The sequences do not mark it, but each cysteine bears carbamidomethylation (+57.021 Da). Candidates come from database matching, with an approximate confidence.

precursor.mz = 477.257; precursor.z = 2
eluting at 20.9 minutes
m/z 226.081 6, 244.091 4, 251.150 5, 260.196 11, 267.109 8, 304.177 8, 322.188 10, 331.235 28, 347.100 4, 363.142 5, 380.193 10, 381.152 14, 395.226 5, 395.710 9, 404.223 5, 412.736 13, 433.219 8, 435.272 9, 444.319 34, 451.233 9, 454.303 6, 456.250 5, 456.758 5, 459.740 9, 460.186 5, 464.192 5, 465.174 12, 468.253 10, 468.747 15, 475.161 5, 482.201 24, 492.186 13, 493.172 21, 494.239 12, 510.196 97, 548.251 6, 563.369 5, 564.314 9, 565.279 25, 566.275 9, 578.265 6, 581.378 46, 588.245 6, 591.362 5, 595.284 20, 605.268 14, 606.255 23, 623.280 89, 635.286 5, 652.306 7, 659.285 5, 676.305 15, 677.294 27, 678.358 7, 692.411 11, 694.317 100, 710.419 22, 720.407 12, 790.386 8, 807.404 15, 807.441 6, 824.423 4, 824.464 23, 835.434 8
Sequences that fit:
1) (+42.01)-SNEHLALK, 0.99
Modified residues: acetylation on the N-terminus
Formula: C41H68N12O14
Share of listed intensity explained: 78%
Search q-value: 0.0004
Precursor neutral mass: 952.499 Da
Fragment assignments:
* 260.20 = y2
* 331.24 = y3
* 444.32 = y4
* 581.38 = y5
* 710.42 = y6
* 824.46 = y7
* 412.74 = y7++
* 244.09 = b2
* 510.20 = b4
* 623.28 = b5
* 694.32 = b6
* 807.40 = b7
* 692.41 = y6-H2O
* 807.44 = y7-NH3
* 404.22 = y7-NH3++
* 226.08 = b2-H2O
* 492.19 = b4-H2O
* 493.17 = b4-NH3
* 605.27 = b5-H2O
* 606.26 = b5-NH3
* 676.31 = b6-H2O
* 677.29 = b6-NH3
* 482.20 = a4
* 595.28 = a5
* 468.25 = precursor-H2O++
* 468.75 = precursor-NH3++
* 251.15 = int. HL
* 267.11 = int. EH
* 322.19 = int. HLA
* 363.14 = int. NEH-H2O
* 380.19 = int. EHL
* 381.15 = int. NEH
* 435.27 = int. HLAL
* 451.23 = int. EHLA
* 494.24 = int. NEHL

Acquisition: Organism(s): Adineta vaga. Sample details: material: whole animal soluble protein extract. The enzyme used for digestion was trypsin. For these measurements the instrument was timsTOF Pro.